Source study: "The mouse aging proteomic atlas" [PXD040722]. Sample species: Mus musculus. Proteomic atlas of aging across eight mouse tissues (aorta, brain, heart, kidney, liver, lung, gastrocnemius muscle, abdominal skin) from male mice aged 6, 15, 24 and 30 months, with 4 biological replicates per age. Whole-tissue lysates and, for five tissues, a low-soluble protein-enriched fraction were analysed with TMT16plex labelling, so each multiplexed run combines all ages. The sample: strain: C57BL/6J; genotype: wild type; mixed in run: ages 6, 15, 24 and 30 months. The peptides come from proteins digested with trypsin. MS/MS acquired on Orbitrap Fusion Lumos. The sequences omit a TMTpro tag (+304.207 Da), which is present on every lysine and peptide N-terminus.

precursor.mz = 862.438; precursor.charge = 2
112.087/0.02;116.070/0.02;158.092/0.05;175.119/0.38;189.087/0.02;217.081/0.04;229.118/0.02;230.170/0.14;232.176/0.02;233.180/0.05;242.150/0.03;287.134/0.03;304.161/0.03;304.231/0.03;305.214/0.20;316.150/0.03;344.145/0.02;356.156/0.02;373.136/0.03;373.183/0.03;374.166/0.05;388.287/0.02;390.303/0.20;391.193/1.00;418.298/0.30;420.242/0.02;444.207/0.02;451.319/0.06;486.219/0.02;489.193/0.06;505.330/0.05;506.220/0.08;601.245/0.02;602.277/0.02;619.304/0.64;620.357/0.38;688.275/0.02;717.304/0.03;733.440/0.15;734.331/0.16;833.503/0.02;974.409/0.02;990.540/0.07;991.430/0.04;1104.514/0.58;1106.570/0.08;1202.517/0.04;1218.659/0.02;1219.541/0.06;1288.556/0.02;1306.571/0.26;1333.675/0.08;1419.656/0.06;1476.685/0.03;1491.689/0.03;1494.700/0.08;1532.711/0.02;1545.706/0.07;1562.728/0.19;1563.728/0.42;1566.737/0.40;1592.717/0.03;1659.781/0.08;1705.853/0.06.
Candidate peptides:
1. ISDLQEDLDSER: 99%
Modifications: only the fixed ones | Chemical formula: C65[13C]7H119N17[15N]2O29 | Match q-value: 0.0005 | Protein: Myosin-11 (Myh11, O08638) | Observed mass: 1722.861 Da | Specificity: one end was not made by the enzyme
Peak assignments:
112.087/0.02 (Imm-R-NH3);116.070/0.02 (?);158.092/0.05 (y1-NH3+);175.119/0.38 (y1+);189.087/0.02 (int(SE-CO));217.081/0.04 (int(SE));229.118/0.02 (int(DL));230.170/0.14 (?);232.176/0.02 (?);233.180/0.05 (?);242.150/0.03 (int(LQ));287.134/0.03 (y2-NH3+);304.161/0.03 (y2+);304.231/0.03 (?);305.214/0.20 (cleaved tag);316.150/0.03 (int(SDL));344.145/0.02 (int(DLD));356.156/0.02 (?);373.136/0.03 (int(QED));373.183/0.03 (y3-H2O+);374.166/0.05 (y3-NH3+);388.287/0.02 (?);390.303/0.20 (a1+);391.193/1.00 (y3+);418.298/0.30 (b1+);420.242/0.02 (?);444.207/0.02 (int(SDLQ));451.319/0.06 (?);486.219/0.02 (int(DLQE));489.193/0.06 (y4-NH3+);505.330/0.05 (b2+);506.220/0.08 (y4+);601.245/0.02 (?);602.277/0.02 (y5-NH3+);619.304/0.64 (y5+);620.357/0.38 (b3+);688.275/0.02 (?);717.304/0.03 (y6-NH3+);733.440/0.15 (b4+);734.331/0.16 (y6+);833.503/0.02 (?);974.409/0.02 (y8-NH3+);990.540/0.07 (b6+);991.430/0.04 (y8+);1104.514/0.58 (y9+);1106.570/0.08 (?);1202.517/0.04 (y10-NH3+);1218.659/0.02 (b8+);1219.541/0.06 (y10+);1288.556/0.02 (y11-H2O+);1306.571/0.26 (y11+);1333.675/0.08 (b9+);1419.656/0.06 (?);1476.685/0.03 (?);1491.689/0.03 (?);1494.700/0.08 (?);1532.711/0.02 (?);1545.706/0.07 (?);1562.728/0.19 (?);1563.728/0.42 (?);1566.737/0.40 (?);1592.717/0.03 (?);1659.781/0.08 (?);1705.853/0.06 (?).